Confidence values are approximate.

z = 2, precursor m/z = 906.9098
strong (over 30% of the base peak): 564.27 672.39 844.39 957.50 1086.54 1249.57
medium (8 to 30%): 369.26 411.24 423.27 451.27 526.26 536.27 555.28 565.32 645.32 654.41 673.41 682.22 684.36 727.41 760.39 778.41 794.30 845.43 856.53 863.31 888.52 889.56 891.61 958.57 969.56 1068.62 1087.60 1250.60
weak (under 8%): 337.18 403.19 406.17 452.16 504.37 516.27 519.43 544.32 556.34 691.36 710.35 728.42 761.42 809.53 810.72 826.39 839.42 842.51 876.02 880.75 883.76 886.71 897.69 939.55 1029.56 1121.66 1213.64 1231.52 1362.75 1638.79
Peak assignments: [(369.26, "y3"), (555.28, "y4"), (684.36, "y5"), (844.39, "y6"), (957.50, "y7"), (1086.54, "y8"), (1249.57, "y9"), (1362.75, "y10"), (682.22, "y10 2+"), (337.18, "b3"), (451.27, "b4"), (564.27, "b5"), (727.41, "b6"), (856.53, "b7"), (969.56, "b8"), (1638.79, "b13"), (826.39, "y6-H2O"), (939.55, "y7-H2O"), (1068.62, "y8-H2O"), (1231.52, "y9-H2O"), (842.51, "y13-H2O 2+"), (710.35, "b6-NH3"), (839.42, "b7-NH3"), (423.27, "a4"), (536.27, "a5"), (452.16, "b4 M+1"), (556.34, "y4 M+1"), (565.32, "b5 M+1"), (728.42, "b6 M+1"), (845.43, "y6 M+1"), (958.57, "y7 M+1"), (1087.60, "y8 M+1"), (1250.60, "y9 M+1")]
Possible sequences:
1. (-17.03)-QPQNLYELC(+57.02)EWGHR, 0.99
Molecular formula: C80H113N23O24S; Mass error: +0.1 ppm; Cleavages seen: 10 of 13; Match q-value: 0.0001; Precursor neutral mass: 1811.805 Da; Stretches of unproven order: Q1-Q3, G12-H13

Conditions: Sampled organism(s): Trypanosoma brucei brucei TREU927. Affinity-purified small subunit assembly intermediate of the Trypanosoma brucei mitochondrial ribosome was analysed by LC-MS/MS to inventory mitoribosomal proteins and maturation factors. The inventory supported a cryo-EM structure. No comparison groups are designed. Conditions of this sample: strain: TREU927; material: affinity-purified mitoribosomal small subunit assembly intermediate. The protease here was trypsin. The spectra were recorded on LTQ Orbitrap Elite. Fragments were measured at unit resolution, so match them within 0.5 m/z.